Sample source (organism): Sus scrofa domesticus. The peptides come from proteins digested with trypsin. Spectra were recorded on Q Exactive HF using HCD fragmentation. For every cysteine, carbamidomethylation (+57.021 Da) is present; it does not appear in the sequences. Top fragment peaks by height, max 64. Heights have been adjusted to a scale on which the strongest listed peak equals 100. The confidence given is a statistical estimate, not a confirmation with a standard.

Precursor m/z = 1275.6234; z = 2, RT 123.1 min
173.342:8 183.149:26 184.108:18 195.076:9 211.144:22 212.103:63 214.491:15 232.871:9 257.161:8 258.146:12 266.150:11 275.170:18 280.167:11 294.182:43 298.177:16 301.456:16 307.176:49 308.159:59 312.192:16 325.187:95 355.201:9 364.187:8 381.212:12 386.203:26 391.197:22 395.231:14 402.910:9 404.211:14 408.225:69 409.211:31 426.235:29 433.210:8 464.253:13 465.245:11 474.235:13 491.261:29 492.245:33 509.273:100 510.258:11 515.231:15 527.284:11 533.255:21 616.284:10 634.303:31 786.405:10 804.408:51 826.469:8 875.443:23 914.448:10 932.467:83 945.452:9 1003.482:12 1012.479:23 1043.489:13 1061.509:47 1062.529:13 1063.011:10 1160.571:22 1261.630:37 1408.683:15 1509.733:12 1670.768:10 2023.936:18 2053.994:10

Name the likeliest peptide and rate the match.
NPLTTPLSGCTFTVEGAGLTEEQK 99%

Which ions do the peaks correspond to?
275.170 = y(2), 404.211 = y(3), 533.255 = y(4), 634.303 = y(5), 804.408 = y(7), 875.443 = y(8), 932.467 = y(9), 1061.509 = y(10), 1160.571 = y(11), 1261.630 = y(12), 1408.683 = y(13), 1509.733 = y(14), 2023.936 = y(19), 1012.479 = y(19)(2+), 1063.011 = y(20)(2+), 212.103 = b(2), 325.187 = b(3), 426.235 = b(4), 527.284 = b(5), 257.161 = y(2)-H2O, 258.146 = y(2)-NH3, 386.203 = y(3)-H2O, 616.284 = y(5)-H2O, 786.405 = y(7)-H2O, 914.448 = y(9)-H2O, 1043.489 = y(10)-H2O, 1003.482 = y(19)-H2O(2+), 195.076 = b(2)-NH3, 307.176 = b(3)-H2O, 308.159 = b(3)-NH3, 408.225 = b(4)-H2O, 409.211 = b(4)-NH3, 509.273 = b(5)-H2O, 510.258 = b(5)-NH3, 184.108 = a(2), 183.149 = internal PL-CO, 211.144 = internal PL, 280.167 = internal PLS-H2O, 294.182 = internal PLT-H2O, 298.177 = internal PLS, 312.192 = internal PLT, 515.231 = internal PLSGC